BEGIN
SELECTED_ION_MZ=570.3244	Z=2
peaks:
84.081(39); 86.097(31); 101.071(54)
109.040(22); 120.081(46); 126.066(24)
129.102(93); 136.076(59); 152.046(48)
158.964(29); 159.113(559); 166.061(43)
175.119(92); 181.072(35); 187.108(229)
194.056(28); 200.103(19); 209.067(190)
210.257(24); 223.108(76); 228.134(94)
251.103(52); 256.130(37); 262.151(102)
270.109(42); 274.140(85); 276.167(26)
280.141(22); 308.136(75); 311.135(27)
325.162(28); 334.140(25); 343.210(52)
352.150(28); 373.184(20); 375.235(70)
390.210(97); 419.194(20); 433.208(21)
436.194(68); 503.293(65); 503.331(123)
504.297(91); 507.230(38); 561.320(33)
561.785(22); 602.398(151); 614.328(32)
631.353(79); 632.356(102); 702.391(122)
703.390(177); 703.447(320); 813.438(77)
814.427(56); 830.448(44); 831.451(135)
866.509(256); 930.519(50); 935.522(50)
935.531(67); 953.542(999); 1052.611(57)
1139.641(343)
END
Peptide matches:
1. SVSYTVKVTR (0.99)
Mods: none
Precursor error: -0.3 ppm
Matched intensity: 60%
Protein match: Putative Surface associated S-layer protein (NCAV_0187, A0A2K5AP30)
Order taken from the database: none
Annotation: 953.542 is y8 | 159.113 is a2 | 1139.641 is p | 703.447 is y6 | 866.509 is y7 | 187.108 is b2 | 602.398 is y5 | 503.331 is y4 | 175.119 is y1 | 274.140 is b3 | 223.108 is int SY-CO | 375.235 is y3 | 935.531 is y8-H2O | 136.076 is imm Y | 1052.611 is y9 | 251.103 is int SY | 84.081 is imm K-NH3 | 256.130 is b3-H2O | 561.320 is p-H2O²⁺ | 352.150 is int SYT | 276.167 is y2 | 334.140 is int SYT-H2O | 419.194 is b4-H2O

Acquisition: organism=Candidatus Nitrosocaldus cavascurensis. Sample details: material: cell membrane fraction; medium: freshwater medium with 1 mM ammonium chloride and 1 mM pyruvate; setting: bioreactor batch culture at 68 °C, pH 7.0; extract: n-dodecyl-beta-D-maltoside solubilized membrane proteins, blue-native PAGE gel bands. Protease: trypsin. The instrument was Q Exactive HF. Fragments with a clear isotope pattern were recalculated as singly charged ions.